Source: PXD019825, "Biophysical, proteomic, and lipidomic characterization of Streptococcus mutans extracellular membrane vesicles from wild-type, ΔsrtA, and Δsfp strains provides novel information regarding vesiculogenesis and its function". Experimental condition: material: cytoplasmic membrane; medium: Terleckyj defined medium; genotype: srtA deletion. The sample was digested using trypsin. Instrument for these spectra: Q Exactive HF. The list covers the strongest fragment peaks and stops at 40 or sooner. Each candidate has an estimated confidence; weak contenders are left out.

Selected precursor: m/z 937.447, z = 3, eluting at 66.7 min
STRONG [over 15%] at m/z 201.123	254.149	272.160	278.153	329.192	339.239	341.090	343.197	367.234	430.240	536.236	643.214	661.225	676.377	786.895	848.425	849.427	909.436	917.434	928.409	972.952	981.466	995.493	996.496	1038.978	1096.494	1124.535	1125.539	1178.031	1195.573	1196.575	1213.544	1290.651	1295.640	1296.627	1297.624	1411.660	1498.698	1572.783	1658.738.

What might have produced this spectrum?
1) LASLAYDDQC(cam)TPANPRQPYIEEMK (confidence 0.99)

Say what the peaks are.
internal SL at 201.12, b3-H2O+ at 254.15, b3+ at 272.16, y2+ at 278.15, internal ASLA at 343.20, b4-H2O+ at 367.23, y4+ at 536.24, y13++ at 786.90, y7+ at 909.44, y15++ at 917.43, y16-NH3++ at 972.95, y16++ at 981.47, y17++ at 1038.98, y18++ at 1096.49, y19++ at 1178.03, y20++ at 1213.54, y10+ at 1290.65, y13+ at 1572.78
Probably mixed in: QSC(cam)SNTAEFGDFVTGPR (2+), giving y3+ at 329.19, y4+ at 430.24, y6+ at 676.38, y8+ at 848.43, y9+ at 995.49, y10+ at 1124.54, y11+ at 1195.57, y12+ at 1296.63